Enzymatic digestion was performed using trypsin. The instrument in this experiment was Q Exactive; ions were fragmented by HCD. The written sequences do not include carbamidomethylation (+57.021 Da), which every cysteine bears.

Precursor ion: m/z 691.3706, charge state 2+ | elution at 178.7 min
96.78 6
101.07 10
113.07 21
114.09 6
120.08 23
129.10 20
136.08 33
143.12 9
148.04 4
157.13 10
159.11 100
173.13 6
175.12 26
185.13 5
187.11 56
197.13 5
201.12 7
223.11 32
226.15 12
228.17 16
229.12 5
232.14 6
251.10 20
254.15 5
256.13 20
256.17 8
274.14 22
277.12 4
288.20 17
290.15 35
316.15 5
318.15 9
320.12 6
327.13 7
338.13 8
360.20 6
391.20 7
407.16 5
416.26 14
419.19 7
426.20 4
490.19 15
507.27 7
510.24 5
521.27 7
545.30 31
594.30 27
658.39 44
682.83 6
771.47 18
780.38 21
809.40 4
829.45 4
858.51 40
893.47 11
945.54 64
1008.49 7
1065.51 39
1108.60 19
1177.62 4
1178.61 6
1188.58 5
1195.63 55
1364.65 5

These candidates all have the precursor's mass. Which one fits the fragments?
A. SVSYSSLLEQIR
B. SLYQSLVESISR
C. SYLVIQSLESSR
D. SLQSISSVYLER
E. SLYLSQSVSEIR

Which one? A, SVSYSSLLEQIR. Series b and y, matched ions: 12 for A, 2 for B, 2 for C, 2 for D and 3 for E.

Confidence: confident
Labelled peaks:
m/z 175.12: y1
m/z 288.20: y2
m/z 416.26: y3
m/z 545.30: y4
m/z 658.39: y5
m/z 771.47: y6
m/z 858.51: y7
m/z 945.54: y8
m/z 1108.60: y9
m/z 1195.63: y10
m/z 187.11: b2
m/z 274.14: b3
m/z 1177.62: y10-H2O
m/z 1178.61: y10-NH3
m/z 256.13: b3-H2O
m/z 419.19: b4-H2O
m/z 159.11: a2
m/z 173.13: SL-CO internal
m/z 201.12: SL internal
m/z 223.11: SY-CO internal
m/z 251.10: SY internal
m/z 320.12: SYS-H2O internal
m/z 338.13: SYS internal
m/z 101.07: Imm-Q
m/z 136.08: Imm-Y